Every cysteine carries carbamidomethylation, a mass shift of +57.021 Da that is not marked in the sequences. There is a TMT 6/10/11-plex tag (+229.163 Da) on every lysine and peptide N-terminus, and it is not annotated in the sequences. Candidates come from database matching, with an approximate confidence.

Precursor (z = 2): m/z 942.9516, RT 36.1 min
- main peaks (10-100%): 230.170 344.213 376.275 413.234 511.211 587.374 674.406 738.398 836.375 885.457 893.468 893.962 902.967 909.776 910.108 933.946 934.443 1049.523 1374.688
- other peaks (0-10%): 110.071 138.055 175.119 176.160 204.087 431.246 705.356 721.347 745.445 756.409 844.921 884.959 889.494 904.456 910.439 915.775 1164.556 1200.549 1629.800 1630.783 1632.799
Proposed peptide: NS[Phospho]PLDCGSASPNK, 99%
Mods: phosphorylation on S2
Precursor error: +1.7 ppm
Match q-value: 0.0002
Protein: Ankyrin repeat domain-containing protein 17 (Ankrd17, Q99NH0)
Location: 2054-2066
Taxon: Mus musculus
Precursor neutral mass: 1883.889 Da
Order not shown by the fragments: P3-L4, G7-S8, P11-N12
Fragment annotation: 230.17 (cleaved tag); 344.21 (b1); 376.28 (y1); 413.23 (b2-H3PO4); 511.21 (b2); 587.37 (y3); 674.41 (y4); 721.35 (b4); 738.40 (b5-H3PO4); 745.45 (y5); 836.38 (b5); 889.49 (y7); 893.96 (p-H3PO4 2+); 933.95 (p-H2O 2+); 934.44 (p-NH3 2+); 1049.52 (y8); 1164.56 (y9); 1200.55 (b10-H3PO4); 1374.69 (y11)

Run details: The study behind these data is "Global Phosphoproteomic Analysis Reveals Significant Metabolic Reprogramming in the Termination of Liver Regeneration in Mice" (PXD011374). Sample source (organism): Mus musculus. The study maps protein phosphorylation in mouse liver at day 5 after partial hepatectomy, the termination phase of liver regeneration. It compares this with control liver. Samples were TMT-labelled and pooled, fractionated by high-pH reverse-phase chromatography, and phosphopeptides were enriched before LC-MS/MS. Conditions of this sample: material: liver; extract: phosphopeptides (IMAC enrichment). Enzyme used for proteolysis: trypsin. Measured on Q Exactive Plus (HCD).